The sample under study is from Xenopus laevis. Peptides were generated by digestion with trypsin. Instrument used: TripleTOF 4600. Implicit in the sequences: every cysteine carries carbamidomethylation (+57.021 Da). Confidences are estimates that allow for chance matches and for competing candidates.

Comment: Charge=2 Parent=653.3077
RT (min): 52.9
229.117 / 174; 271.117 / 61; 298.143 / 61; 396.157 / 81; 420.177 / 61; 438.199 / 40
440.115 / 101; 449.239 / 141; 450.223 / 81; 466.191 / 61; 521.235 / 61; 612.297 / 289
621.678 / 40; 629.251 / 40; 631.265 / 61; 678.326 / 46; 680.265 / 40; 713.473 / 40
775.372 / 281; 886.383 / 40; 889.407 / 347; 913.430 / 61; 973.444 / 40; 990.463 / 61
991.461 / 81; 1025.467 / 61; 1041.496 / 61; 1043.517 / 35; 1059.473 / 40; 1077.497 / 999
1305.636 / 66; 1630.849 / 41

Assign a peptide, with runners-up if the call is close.
DISTNYYSSQK, probability 99%

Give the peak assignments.
449.24	y4
612.30	y5
775.37	y6
889.41	y7
990.46	y8
1077.50	y9
229.12	b2
973.44	y8-NH3
1059.47	y9-H2O
298.14	b3-H2O